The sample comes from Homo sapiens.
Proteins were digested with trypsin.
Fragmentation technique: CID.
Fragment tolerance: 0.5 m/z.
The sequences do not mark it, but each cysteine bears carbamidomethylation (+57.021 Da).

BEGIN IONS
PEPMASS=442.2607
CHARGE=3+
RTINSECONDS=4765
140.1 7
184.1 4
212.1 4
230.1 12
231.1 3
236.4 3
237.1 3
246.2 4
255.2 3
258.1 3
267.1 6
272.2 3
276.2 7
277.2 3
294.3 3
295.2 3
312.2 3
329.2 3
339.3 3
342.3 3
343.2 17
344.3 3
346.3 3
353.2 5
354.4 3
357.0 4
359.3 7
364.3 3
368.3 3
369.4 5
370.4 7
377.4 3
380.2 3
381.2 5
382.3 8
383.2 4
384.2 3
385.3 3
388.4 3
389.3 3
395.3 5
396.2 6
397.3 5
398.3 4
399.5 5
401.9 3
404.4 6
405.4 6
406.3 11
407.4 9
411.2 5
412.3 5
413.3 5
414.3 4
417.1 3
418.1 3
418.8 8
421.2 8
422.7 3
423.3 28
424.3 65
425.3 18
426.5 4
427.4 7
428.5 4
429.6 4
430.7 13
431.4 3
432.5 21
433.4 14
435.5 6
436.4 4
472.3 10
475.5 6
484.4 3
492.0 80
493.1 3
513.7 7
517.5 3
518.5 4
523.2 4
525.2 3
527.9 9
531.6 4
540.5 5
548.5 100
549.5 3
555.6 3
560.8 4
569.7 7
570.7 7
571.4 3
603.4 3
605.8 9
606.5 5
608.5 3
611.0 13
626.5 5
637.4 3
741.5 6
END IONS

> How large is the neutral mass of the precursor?
Subtract 1.00728 from the m/z and multiply the result by 3: 1323.760 Da.

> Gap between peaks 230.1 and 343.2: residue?
A gap of 113.1 fits leucine or isoleucine (L/I), residue mass 113.1.

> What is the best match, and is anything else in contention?
NDISRPAVLLAR
Reliability: 99%

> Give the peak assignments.
230.1 b2; 246.2 y2; 343.2 b3; 359.3 y3; 472.3 y4; 492.0 y9^2; 548.5 y10^2; 571.4 y5; 605.8 y11^2

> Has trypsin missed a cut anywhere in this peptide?
Missed cleavages: none.

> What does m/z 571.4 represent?
m/z 571.4 corresponds to y5, i.e. the last 5 residues (VLLAR), charge 1+.

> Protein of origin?
Sushi, nidogen and EGF-like domain-containing protein 1 (SNED1, Q8TER0), residues 991 to 1002.

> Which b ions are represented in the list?
b2 and b3.